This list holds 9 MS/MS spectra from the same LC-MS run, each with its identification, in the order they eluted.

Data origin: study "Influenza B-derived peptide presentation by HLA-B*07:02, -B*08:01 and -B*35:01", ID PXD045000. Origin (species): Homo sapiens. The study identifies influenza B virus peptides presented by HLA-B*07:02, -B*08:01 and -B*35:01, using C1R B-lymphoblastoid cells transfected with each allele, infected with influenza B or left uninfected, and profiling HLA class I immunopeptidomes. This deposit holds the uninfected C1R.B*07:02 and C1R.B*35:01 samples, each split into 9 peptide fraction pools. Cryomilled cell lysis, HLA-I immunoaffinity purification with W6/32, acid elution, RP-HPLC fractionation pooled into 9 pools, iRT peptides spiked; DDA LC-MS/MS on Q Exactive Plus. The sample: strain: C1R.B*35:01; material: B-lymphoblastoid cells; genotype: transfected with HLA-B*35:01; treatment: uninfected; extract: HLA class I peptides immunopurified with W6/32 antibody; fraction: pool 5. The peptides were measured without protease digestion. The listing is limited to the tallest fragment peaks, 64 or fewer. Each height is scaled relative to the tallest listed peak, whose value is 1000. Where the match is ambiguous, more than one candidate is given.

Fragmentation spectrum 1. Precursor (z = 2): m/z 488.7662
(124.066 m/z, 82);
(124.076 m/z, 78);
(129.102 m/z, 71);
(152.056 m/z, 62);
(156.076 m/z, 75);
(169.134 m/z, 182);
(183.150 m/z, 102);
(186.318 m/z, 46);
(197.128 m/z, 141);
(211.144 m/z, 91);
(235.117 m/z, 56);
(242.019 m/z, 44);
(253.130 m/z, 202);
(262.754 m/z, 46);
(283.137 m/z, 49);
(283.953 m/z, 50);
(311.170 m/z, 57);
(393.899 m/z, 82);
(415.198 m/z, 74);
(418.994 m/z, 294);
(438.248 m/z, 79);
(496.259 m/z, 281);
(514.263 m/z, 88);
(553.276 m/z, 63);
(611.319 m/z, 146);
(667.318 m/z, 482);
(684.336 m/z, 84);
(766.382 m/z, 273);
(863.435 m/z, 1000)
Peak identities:
ion	m/z
y1 +H	156.076
y2 +P	253.130
y4 +GK	438.248
y5 +D	553.276
y6 +N	667.318
y7 +V	766.382
y8 +P	863.435
b2 +LP	211.144
y2-H2O	235.117
a2	183.150
int. PV-CO	169.134
int. PV	197.128
int. PVN	311.170
int. PVNDGK	611.319
Shortlist: {"LPVNDGKPH": "confident"}
Mods: none
Chemical formula: C43H69N13O13
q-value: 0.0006
Protein's organism: Homo sapiens

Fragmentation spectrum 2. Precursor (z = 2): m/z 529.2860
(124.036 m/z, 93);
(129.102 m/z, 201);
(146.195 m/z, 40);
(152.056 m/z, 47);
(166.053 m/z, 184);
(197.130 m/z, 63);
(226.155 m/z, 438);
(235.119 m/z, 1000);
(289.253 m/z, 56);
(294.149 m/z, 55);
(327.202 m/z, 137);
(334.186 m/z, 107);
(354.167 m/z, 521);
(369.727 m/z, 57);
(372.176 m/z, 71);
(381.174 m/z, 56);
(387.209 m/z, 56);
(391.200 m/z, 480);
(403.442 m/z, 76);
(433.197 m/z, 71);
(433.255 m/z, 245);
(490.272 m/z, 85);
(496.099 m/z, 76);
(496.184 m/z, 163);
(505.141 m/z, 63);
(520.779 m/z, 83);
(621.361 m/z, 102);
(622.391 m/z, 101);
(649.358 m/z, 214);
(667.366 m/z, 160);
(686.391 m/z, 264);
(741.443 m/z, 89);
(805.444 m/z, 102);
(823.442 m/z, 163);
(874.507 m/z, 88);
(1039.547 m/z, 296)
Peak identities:
ion	m/z
y1 +M[+15.9949]	166.053
y2 +K	294.149
y3 +P	391.200
y4 +V	490.272
y6 +PV	686.391
y7 +H	823.442
b2 +HP	235.119
b3 +H	372.176
b6 +PVV	667.366
b6++	334.186
y3-CH4SO	327.202
y6-CH4SO	622.391
b3-H2O	354.167
b6-H2O	649.358
b8-H2O	874.507
int. PV	197.130
int. PK	226.155
int. HPVV	433.255
Shortlist: {"HPHPVVPKM[+15.9949]": "confident"}
Mods: oxidation on M9
Chemical formula: C48H76N14O11S
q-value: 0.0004
Protein's organism: Homo sapiens

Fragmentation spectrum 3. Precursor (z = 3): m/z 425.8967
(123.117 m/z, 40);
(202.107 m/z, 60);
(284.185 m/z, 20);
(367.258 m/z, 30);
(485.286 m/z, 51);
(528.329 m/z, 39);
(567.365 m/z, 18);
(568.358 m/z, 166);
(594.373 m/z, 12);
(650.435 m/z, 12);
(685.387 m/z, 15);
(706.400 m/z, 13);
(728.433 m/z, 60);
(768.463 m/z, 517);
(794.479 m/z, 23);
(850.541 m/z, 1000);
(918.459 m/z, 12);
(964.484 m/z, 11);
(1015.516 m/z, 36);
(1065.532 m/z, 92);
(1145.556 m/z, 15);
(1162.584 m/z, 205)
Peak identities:
ion	m/z
y5	706.400
y7 +EE	964.484
y8 +T	1065.532
y9 +P	1162.584
y9-NH3	1145.556
Shortlist: {"IPTEEERRVF": "probable"}
Mods: none
Chemical formula: C56H90N16O18
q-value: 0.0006
Protein's organism: Homo sapiens

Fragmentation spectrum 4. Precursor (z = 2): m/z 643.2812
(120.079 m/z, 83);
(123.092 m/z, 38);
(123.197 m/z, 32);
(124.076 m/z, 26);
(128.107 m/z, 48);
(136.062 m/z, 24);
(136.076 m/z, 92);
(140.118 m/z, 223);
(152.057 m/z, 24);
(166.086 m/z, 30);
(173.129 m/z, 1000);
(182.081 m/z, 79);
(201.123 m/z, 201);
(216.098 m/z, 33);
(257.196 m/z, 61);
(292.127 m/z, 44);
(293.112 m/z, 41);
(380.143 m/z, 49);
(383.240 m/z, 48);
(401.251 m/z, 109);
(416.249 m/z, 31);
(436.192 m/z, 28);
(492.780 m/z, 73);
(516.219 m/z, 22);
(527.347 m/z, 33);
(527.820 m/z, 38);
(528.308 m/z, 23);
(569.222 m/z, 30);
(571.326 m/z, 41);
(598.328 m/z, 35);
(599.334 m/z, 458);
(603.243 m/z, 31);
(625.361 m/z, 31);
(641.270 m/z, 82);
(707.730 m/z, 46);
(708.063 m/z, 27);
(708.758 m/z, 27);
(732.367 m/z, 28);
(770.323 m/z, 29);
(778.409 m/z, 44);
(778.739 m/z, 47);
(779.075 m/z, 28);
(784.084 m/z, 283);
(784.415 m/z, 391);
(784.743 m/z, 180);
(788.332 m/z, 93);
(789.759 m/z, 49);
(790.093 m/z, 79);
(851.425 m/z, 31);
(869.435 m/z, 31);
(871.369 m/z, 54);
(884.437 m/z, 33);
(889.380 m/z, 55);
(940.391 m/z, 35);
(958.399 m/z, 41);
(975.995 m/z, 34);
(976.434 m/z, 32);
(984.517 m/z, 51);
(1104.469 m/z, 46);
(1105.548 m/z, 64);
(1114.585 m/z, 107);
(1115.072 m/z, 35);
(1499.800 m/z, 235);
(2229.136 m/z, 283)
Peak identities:
ion	m/z
y1 +Y	182.081
b5	641.270
b6 +F	788.332
b7 +T	889.380
b8 +S	976.434
b9 +Q	1104.469
y2-H2O	292.127
y2-NH3	293.112
y3-NH3	380.143
b6-H2O	770.323
b7-H2O	871.369
b7-H2O++	436.192
b8-H2O	958.399
imm. F	120.079
imm. Y	136.076
Shortlist: {"HPEYNFTSQY": "probable"}
Mods: none
Chemical formula: C59H76N14O19
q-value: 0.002
Protein's organism: Homo sapiens

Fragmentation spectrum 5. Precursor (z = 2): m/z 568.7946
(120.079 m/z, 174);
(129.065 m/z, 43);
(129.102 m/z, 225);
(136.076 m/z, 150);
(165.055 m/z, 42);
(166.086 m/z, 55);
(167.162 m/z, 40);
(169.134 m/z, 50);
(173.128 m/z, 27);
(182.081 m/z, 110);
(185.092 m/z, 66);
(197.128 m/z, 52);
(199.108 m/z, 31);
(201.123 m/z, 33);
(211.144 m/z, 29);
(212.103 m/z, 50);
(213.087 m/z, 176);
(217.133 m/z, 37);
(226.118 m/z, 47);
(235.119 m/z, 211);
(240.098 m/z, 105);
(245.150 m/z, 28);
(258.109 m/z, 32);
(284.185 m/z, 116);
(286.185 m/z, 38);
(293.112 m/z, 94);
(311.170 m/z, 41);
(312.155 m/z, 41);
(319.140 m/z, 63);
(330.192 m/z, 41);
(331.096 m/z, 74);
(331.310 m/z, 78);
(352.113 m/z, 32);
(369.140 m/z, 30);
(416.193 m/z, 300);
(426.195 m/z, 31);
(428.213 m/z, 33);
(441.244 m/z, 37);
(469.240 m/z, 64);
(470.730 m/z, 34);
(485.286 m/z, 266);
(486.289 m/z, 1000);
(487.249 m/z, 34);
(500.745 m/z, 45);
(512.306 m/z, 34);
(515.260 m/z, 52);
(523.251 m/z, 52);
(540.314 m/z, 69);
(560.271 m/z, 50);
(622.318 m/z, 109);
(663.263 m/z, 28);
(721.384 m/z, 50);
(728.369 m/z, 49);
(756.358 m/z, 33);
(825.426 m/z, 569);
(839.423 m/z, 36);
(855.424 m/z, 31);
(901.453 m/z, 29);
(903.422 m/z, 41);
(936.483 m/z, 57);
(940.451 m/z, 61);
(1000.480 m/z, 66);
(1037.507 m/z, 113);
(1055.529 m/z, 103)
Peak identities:
ion	m/z
y1 +Y	182.081
y2 +H	319.140
y3 +P	416.193
y4 +V	515.260
y6 +NV	728.369
y7 +P	825.426
y8 +D	940.451
y8++	470.730
y9 +P	1037.507
b2 +VP	197.128
b3 +D	312.155
b5 +PN	523.251
b6 +V	622.318
b7 +V	721.384
a2	169.134
int. PNV	311.170
imm. Y	136.076
Shortlist: {"VPDPNVVPHY": "confident"}
Mods: none
Chemical formula: C53H77N13O15
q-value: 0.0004
Protein's organism: Homo sapiens

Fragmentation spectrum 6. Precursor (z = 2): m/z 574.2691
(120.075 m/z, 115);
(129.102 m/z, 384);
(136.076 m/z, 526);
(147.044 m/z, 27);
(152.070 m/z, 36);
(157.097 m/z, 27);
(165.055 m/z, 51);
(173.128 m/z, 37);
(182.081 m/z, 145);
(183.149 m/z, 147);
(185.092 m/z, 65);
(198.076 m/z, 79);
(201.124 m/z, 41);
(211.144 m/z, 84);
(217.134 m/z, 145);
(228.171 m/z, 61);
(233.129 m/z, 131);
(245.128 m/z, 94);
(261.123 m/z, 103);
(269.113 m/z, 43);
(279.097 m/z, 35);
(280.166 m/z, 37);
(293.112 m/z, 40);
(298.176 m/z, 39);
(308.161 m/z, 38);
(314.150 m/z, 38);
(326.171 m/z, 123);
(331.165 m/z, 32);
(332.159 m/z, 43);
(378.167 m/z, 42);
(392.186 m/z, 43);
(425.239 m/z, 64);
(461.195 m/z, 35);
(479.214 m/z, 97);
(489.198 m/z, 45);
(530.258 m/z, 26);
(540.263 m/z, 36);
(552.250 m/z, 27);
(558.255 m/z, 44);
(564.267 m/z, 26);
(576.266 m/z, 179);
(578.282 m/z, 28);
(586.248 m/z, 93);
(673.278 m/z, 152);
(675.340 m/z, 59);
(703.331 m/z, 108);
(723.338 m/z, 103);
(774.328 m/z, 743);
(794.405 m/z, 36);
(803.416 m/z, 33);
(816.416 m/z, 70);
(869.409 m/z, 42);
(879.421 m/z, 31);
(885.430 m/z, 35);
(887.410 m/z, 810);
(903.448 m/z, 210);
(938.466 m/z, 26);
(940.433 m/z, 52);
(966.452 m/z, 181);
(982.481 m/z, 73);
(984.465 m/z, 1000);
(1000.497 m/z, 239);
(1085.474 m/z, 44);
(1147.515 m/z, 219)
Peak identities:
ion	m/z
y1 +Y	182.081
y2 +S	269.113
y6	774.328
y7 +L	887.410
y8 +P	984.465
b2 +YP	261.123
b7	879.421
b8 +S	966.452
y7-H2O	869.409
a2	233.129
a8	938.466
int. PL-CO	183.149
int. PL	211.144
imm. Y	136.076
Shortlist: {"YPLIDNYSY": "probable"}
Mods: none
Chemical formula: C55H74N10O17
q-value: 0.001
Protein's organism: Homo sapiens

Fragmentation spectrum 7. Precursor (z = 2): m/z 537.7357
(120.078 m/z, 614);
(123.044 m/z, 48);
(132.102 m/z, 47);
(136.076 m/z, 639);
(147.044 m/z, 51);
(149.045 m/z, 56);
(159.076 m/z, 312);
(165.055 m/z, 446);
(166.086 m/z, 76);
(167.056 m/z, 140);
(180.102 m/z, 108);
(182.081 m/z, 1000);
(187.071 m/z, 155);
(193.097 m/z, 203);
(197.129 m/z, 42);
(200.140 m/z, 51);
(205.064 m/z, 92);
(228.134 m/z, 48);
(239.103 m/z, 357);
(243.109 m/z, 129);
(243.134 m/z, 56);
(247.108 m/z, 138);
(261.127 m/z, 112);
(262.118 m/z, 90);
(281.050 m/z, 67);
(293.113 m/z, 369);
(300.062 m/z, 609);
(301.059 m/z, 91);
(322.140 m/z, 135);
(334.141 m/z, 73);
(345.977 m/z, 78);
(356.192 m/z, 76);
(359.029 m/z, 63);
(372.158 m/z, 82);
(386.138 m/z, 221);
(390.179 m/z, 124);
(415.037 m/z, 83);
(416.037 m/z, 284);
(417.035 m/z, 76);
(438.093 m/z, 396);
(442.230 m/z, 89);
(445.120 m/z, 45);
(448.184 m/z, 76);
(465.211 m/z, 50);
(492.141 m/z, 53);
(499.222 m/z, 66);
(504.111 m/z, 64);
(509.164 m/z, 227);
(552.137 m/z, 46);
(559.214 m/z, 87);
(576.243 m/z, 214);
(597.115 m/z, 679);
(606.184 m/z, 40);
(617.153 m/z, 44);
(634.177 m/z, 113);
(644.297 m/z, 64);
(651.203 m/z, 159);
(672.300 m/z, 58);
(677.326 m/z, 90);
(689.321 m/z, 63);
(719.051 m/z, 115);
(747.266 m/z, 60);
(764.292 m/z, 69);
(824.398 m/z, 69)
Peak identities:
ion	m/z
y1 +Y	182.081
y2 +G	239.103
y3 +M[+15.9949]	386.138
y4 +I	499.222
b2 +DA	187.071
b3 +F	334.141
b4 +N	448.184
b5 +Q	576.243
b6 +I	689.321
y3-CH4SO	322.140
y6-CH4SO	677.326
y7-CH4SO	824.398
b5-NH3	559.214
b6-NH3	672.300
a2	159.076
int. NQI	356.192
int. FNQ	390.179
imm. Y	136.076
Shortlist: {"DAFNQIM[+15.9949]GY": "confident"}
Mods: oxidation on M7
Chemical formula: C47H67N11O16S
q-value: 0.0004
Protein's organism: Homo sapiens

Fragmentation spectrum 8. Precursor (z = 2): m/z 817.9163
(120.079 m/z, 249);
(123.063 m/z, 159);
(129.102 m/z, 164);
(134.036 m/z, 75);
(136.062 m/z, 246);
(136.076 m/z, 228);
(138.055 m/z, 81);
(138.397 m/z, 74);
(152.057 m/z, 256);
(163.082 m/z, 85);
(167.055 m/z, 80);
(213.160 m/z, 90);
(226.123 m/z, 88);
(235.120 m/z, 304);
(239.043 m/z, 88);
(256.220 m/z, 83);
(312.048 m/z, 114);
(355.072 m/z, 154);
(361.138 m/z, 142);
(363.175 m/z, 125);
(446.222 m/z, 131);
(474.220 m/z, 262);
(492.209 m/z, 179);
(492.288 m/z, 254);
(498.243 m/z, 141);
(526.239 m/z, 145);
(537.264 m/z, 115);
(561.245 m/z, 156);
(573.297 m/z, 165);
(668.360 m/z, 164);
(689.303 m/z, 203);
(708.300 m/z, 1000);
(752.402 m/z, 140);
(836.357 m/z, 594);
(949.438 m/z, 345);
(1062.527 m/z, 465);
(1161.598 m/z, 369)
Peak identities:
ion	m/z
y5	708.300
y7 +GA	836.357
y8 +I	949.438
y9 +L	1062.527
y10 +V	1161.598
b4	361.138
b5 +L	474.220
b7-H2O	668.360
a5	446.222
int. LV	213.160
int. PH	235.120
int. GAPH	363.175
int. PHYY	561.245
imm. Y	136.076
Shortlist: {"GSTDLVLIGAPHYYE": "probable"}
Mods: none
Chemical formula: C75H111N17O24
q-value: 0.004

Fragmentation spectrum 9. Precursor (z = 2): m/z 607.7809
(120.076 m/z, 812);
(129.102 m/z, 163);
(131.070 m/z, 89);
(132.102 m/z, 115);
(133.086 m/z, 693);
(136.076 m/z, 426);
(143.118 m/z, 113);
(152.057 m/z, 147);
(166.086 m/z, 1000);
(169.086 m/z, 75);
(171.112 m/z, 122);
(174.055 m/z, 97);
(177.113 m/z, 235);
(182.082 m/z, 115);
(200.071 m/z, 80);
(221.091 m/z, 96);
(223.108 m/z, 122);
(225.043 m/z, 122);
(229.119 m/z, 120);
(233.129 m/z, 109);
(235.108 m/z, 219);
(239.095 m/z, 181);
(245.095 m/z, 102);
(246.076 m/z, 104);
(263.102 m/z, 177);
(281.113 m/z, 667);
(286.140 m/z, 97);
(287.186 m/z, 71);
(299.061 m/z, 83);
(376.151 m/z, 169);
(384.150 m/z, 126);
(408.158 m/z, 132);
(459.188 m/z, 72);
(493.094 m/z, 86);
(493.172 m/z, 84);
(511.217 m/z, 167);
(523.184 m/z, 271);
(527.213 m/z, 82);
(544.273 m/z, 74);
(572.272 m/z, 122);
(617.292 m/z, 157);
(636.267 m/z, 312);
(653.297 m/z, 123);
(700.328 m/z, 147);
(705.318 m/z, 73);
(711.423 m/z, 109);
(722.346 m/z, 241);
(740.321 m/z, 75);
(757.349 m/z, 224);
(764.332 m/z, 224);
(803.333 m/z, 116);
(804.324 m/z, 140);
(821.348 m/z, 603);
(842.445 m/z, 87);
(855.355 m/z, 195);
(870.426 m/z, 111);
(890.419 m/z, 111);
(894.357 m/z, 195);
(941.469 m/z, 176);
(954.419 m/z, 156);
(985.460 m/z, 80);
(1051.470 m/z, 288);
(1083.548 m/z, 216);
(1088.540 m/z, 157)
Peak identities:
ion	m/z
y1 +F	166.086
y2 +D	281.113
b2 +M[+15.9949]P	245.095
b3 +Y	408.158
b4 +D	523.184
b5 +L	636.267
b6 +Q	764.332
b7 +G	821.348
y2-H2O	263.102
b4-CH4SO	459.188
b5-CH4SO	572.272
b6-CH4SO	700.328
b7-CH4SO	757.349
b7-H2O	803.333
b7-NH3	804.324
b9-CH4SO	985.460
int. GLD	286.140
int. PYD	376.151
int. PYDLQ	617.292
imm. Y	136.076
Shortlist: {"M[+15.9949]PYDLQGLDF": "confident"}
Mods: oxidation on M1
Chemical formula: C55H79N11O18S
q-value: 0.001
Protein's organism: Homo sapiens